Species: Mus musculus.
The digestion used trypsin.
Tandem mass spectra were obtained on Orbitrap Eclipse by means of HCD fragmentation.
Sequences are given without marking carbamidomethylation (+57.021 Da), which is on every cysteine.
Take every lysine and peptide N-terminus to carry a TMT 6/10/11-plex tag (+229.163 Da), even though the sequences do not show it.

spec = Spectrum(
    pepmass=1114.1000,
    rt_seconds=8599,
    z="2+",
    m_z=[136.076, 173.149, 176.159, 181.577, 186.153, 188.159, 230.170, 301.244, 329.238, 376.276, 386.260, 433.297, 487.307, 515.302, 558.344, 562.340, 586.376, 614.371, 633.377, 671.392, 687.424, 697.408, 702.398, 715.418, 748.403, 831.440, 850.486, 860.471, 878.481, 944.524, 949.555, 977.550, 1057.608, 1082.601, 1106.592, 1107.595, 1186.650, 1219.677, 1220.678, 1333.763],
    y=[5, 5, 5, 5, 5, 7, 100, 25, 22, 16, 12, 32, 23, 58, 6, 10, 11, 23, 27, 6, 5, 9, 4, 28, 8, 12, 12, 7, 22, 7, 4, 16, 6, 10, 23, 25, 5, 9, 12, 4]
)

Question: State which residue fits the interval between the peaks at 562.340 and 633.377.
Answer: The separation is 71.037, consistent with alanine (A) at residue mass 71.037.

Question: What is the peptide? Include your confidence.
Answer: VGEVTYVELLM[Oxidation]DAEGK - almost certain

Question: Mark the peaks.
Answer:
136.076 Imm-Y
230.170 whole tag
301.244 a_1
329.238 b_1
376.276 y_1
386.260 b_2
433.297 y_2
487.307 a_3
515.302 b_3
562.340 y_3
586.376 a_4
614.371 b_4
633.377 y_4
687.424 a_5
697.408 b_5-H2O
715.418 b_5
748.403 y_5
831.440 y_6-CH4SO
850.486 a_6
860.471 b_6-H2O
878.481 b_6
944.524 y_7-CH4SO
949.555 a_7
977.550 b_7
1057.608 y_8-CH4SO
1106.592 b_8
1107.595 b_8 iso1
1186.650 y_9-CH4SO
1219.677 b_9
1220.678 b_9 iso1

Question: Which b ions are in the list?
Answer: b1, b2, b3, b4, b5, b6, b7, b8 and b9.

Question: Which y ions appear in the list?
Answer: y1, y2, y3, y4 and y5.

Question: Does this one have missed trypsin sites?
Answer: There are none.

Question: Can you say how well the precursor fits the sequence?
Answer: theoretical_mz=1114.1002; error=-0.2 ppm.